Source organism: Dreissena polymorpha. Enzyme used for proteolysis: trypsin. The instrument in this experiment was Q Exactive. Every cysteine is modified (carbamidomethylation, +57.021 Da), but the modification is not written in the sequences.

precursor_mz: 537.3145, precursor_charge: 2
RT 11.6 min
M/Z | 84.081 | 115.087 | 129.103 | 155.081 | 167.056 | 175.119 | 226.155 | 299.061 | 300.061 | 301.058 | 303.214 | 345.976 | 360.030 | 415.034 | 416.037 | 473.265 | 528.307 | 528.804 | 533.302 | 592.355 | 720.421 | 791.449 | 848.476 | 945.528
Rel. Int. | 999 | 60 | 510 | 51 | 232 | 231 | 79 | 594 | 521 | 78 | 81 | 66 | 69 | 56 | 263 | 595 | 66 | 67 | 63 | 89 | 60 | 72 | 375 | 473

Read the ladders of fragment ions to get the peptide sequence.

Converting the precursor at m/z 537.3145 (2+) to neutral mass gives 1072.614 Da.

y ions in order from the C-terminus, measured from water plus a proton (19.018):
y1 175.119: +156.101 = R
y2 303.214: +128.095 = K
y? 592.355: +289.141 = an unread stretch
y? 720.421: +128.066 = Q
y? 791.449: +71.028 = A
y? 848.476: +57.027 = G
y? 945.528: +97.052 = P
End of the y ladder to MH+: 128.09 = K

Together the steps give KPGAQ{289.141}KR, with each open stretch written as its mass.

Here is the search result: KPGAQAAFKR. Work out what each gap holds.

AAF accounts for the 289.141 gap (calc. 289.143).
Whole peptide: calculated 1072.614 Da, measured 1072.614.

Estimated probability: 0.99
Fragment ions: 84.081 (imm(K-NH3)), 473.265 (y9 2+), 945.528 (y9), 848.476 (y8), 175.119 (y1), 592.355 (y5), 303.214 (y2), 226.155 (b2), 791.449 (y7), 528.804 (parent-NH3 2+), 528.307 (parent-H2O 2+), 720.421 (y6)